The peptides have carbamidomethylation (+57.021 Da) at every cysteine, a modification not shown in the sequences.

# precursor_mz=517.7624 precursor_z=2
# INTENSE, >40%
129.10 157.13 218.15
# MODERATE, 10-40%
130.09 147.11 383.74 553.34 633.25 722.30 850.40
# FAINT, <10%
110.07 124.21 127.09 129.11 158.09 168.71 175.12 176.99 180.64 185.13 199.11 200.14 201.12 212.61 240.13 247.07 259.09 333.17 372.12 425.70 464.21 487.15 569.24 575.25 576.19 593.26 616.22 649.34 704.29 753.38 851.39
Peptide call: AIKEEMDAK, confident, 99%
Modified residues: none | Explained intensity: 79% | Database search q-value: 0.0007 | Protein: Ribosomal protein L19 (NCU05804, Q7S5N9) | Location: 154-162 | Species: Neurospora crassa | Measured neutral mass: 1033.510 Da | Residues the ladder does not order: A1-I2
Matched peaks: y1-H2O (129.10), a2 (157.13), y2 (218.15), y6 (722.30), y7 (850.40), y1 (147.11), y1-NH3 (130.09), y4 (464.21), y6-H2O (704.29), y2-H2O (200.14), y5 (593.26), y3 (333.17), internal-EE (259.09), y7^2 (425.70), internal-MD (247.07), y2-NH3 (201.12), y5-H2O (575.25), b2 (185.13)

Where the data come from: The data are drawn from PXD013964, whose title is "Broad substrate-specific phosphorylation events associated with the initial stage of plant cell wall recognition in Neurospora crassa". The sample under study is from Neurospora crassa. Experimental condition: strain: FGSC 2489; genotype: wild type; medium: Vogel's salts, pre-grown on 2% sucrose; treatment: glucomannodextrins; dose: 2 mM; time: 2 minute. For digestion, trypsin was used. Which instrument? Q Exactive.